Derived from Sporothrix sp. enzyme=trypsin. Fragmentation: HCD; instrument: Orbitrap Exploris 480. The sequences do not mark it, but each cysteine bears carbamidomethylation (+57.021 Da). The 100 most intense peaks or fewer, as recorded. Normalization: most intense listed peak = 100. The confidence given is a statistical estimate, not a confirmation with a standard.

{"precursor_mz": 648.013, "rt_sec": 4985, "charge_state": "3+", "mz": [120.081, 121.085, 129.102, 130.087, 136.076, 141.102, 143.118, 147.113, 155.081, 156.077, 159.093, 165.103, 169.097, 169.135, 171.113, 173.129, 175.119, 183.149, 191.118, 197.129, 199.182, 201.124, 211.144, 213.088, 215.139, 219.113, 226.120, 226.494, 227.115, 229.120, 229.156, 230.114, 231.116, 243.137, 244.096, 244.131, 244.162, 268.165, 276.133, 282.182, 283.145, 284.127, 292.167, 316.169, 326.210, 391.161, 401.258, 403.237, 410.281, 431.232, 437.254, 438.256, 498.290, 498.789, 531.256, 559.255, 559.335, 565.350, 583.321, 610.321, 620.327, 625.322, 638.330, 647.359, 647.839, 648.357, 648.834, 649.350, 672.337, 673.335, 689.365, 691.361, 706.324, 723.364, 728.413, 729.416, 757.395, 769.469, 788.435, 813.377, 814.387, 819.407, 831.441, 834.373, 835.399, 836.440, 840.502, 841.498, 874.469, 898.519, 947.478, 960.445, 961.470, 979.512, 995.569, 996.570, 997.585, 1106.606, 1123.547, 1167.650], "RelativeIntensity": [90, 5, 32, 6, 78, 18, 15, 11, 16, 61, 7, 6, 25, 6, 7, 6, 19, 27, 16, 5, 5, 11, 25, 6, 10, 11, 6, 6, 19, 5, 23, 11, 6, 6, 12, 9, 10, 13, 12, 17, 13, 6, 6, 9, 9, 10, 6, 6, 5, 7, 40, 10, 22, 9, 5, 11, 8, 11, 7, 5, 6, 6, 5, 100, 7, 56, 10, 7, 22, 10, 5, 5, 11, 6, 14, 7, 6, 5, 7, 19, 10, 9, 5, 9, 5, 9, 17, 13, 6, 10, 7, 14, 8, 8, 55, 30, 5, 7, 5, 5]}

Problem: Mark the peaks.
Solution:
120.081 immonium F
136.076 immonium Y
156.077 y1
995.569 y9
437.254 y4
996.570 y9 iso1
183.149 a2
169.097 internal PA
211.144 b2
498.290 y9^2
672.337 b7
227.115 y2
141.102 internal PA-CO
282.182 b3
155.081 internal PG
191.118 internal AF-CO
143.118 internal GL-CO
728.413 y6
268.165 internal PGL
276.133 internal FQ
244.096 internal GGE
565.350 y5
559.255 internal PAFGGE
219.113 internal AF
391.161 internal FGGE
673.335 b7 iso1
898.519 y8
438.256 y4 iso1
819.407 b8
316.169 internal PAF
498.789 y9^2 iso1
947.478 b9
171.113 internal GL
431.232 internal PGLY
729.416 y6 iso1
1106.606 y10-NH3
292.167 internal YK
757.395 y14^2
226.120 internal QP
691.361 y12-H2O^2
410.281 internal KPIA
121.085 immonium F iso1
610.321 y17^3

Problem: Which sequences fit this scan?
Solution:
1. LPAFGGEFQPGLYKPIAH (99%)